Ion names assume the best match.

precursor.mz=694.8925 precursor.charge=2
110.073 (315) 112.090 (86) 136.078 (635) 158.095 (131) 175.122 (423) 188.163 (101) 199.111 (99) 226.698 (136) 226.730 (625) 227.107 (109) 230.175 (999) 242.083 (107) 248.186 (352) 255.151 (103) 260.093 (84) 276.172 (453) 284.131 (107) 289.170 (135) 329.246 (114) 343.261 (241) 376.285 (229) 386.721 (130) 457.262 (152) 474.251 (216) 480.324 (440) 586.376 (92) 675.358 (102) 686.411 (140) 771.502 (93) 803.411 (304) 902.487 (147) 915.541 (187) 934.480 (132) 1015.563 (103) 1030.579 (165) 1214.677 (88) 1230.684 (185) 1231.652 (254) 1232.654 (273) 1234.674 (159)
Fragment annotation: imm R-NH3 at 112.090, y1-NH3 at 158.095, y1 at 175.122, tag ion at 230.175, b2 at 474.251, y5 at 586.376, b5 at 803.411, b6 at 902.487, y8 at 915.541, b7 at 1015.563, y9 at 1030.579, b9 at 1214.677
Top candidate: (+229.16)-EDVTEVLQAR
Certainty: 99%
Modified residues: a TMT 6/10/11-plex tag on the N-terminus; Elemental formula: C56[13C]4H102N15[15N]O21; Mass error: +14.0 ppm; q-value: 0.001

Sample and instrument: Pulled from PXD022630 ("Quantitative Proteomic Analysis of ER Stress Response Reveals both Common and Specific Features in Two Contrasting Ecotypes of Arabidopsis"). The biological source of the sample is Arabidopsis thaliana. The digestion used trypsin. Note that the data were acquired on Q Exactive with HCD fragmentation.